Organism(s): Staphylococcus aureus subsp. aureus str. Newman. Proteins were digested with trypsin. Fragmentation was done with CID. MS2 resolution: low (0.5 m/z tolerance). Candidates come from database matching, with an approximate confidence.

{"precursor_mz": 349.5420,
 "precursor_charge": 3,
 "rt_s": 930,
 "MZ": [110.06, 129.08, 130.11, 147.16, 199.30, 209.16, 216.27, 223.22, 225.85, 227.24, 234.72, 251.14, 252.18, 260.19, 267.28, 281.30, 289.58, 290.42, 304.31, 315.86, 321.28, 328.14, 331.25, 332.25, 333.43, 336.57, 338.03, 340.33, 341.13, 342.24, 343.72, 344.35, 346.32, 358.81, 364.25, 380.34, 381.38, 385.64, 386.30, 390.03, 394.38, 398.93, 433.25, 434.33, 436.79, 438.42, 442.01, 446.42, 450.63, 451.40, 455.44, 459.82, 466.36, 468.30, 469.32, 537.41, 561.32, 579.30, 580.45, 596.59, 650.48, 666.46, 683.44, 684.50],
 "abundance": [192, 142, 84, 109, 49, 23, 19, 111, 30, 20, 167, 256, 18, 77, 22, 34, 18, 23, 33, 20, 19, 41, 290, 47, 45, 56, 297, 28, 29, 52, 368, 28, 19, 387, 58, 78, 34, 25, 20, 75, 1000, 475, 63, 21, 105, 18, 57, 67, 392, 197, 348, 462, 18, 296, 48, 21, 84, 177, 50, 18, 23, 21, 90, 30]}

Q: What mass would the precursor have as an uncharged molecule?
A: It comes to 1045.604 Da, via (m/z − 1.00728) × 3.

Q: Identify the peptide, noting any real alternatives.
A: HLLSQHALK (99%)

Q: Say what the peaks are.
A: 110.06: H immonium, 129.08: y1-H2O, 147.16: y1, 223.22: a2, 234.72: y4 2+, 251.14: b2, 260.19: y2, 331.25: y3, 342.24: y6 2+, 343.72: precursor-H2O 3+, 358.81: b6 2+, 364.25: b3, 394.38: b7 2+, 398.93: y7 2+, 433.25: b4-H2O, 434.33: b4-H2O iso1, 450.63: b8 2+, 455.44: y8 2+, 468.30: y4, 469.32: y4 iso1, 561.32: b5-H2O, 579.30: b5, 580.45: b5 iso1, 683.44: y6, 684.50: y6 iso1

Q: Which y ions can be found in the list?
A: y1, y2, y3, y4, y6, y7 and y8.

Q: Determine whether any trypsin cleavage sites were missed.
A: No missed sites.